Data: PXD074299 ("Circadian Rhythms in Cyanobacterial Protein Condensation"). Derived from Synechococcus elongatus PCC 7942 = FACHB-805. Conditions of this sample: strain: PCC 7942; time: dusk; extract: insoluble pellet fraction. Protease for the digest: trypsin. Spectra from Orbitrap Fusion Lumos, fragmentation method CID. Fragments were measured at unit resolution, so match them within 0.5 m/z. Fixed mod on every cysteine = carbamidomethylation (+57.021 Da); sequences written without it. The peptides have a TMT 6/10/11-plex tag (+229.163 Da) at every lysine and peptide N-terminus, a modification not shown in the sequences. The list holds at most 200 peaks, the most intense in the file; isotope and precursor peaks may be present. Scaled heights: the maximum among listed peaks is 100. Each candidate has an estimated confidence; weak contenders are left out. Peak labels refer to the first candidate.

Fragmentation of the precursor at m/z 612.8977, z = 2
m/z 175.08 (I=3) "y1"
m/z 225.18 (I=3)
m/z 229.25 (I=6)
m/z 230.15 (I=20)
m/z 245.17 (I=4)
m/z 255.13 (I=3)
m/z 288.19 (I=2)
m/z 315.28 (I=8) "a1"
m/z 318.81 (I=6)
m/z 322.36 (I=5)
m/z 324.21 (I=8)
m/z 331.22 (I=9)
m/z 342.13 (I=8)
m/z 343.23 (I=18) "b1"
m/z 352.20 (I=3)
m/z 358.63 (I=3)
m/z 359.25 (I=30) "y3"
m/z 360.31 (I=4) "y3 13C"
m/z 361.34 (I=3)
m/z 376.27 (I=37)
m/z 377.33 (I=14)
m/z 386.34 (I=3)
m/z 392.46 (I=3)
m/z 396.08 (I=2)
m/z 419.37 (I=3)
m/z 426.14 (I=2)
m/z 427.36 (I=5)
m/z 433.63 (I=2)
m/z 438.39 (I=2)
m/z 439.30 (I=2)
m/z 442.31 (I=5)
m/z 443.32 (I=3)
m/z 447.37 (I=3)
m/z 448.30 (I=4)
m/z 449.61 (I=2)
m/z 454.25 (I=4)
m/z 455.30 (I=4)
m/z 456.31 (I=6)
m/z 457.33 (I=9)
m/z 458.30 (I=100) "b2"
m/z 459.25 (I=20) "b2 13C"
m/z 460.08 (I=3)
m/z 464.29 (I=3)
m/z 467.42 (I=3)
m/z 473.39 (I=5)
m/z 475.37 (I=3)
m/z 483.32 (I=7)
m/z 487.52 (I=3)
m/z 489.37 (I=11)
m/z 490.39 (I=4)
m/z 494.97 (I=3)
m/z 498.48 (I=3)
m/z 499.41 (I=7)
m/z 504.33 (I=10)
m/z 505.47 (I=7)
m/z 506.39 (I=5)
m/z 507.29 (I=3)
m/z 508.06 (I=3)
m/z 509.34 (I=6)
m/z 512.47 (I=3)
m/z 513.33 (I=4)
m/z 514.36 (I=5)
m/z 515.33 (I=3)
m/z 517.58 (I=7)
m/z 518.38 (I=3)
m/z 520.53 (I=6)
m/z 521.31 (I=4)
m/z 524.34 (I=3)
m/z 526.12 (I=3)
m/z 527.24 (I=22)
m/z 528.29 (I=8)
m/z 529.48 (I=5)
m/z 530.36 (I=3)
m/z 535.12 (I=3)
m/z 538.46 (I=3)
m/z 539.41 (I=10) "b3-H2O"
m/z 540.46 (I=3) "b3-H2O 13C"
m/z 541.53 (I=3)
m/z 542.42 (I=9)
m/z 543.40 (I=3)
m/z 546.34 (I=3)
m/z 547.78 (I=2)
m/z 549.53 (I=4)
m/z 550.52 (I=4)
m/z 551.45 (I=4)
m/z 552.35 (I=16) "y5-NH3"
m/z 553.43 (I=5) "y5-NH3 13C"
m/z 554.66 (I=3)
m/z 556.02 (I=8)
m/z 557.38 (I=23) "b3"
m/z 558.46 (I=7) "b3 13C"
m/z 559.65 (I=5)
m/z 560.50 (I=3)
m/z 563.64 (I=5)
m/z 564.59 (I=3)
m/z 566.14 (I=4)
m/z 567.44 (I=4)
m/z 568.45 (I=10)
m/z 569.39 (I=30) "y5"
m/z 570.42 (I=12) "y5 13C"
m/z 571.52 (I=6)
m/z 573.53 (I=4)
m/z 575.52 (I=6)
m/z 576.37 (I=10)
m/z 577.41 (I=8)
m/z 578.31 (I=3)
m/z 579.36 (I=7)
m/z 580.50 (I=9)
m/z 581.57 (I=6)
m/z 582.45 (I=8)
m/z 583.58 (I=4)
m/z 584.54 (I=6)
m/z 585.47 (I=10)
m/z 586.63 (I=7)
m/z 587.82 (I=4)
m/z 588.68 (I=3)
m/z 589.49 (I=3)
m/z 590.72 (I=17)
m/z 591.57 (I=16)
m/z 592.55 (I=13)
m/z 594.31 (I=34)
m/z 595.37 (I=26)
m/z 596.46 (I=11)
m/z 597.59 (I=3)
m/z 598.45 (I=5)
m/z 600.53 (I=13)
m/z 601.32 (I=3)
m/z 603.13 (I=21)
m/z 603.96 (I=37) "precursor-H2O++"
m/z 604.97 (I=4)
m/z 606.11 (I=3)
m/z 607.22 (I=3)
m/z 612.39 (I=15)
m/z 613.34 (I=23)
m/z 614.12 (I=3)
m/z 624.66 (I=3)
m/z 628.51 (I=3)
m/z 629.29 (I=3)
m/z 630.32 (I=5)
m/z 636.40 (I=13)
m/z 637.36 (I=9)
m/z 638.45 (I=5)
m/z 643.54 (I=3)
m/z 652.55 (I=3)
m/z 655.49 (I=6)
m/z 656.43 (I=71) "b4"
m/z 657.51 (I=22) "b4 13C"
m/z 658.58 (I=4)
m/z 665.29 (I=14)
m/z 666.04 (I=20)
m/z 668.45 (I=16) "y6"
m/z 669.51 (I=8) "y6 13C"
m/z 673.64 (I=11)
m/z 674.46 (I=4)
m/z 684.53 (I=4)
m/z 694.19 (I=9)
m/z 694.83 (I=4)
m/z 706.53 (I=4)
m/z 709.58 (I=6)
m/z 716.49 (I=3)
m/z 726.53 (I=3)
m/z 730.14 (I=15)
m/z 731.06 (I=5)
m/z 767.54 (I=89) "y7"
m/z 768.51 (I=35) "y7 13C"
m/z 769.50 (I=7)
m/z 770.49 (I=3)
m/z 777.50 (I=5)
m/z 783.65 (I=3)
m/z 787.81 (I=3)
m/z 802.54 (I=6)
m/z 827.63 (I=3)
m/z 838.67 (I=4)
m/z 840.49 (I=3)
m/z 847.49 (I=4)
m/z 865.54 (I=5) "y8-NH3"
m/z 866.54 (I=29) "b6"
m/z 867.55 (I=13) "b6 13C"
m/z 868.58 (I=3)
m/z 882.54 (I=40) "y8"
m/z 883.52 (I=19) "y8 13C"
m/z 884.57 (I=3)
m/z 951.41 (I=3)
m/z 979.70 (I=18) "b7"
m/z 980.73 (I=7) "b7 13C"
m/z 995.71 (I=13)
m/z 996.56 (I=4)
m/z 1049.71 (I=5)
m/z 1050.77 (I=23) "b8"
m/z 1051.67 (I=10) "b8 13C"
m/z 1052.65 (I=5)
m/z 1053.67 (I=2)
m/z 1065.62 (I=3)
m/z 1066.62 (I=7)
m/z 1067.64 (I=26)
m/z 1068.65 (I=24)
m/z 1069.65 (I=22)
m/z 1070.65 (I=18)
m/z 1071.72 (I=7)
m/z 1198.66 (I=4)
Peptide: LDVVPLLAR [99%]
Molecular formula: C54[13C]4H102N13[15N]O14
Mass error: +0.3 ppm
Intensity explained: 40%
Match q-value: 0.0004
Species: Synechococcus elongatus
Order not shown by the fragments: P5-L6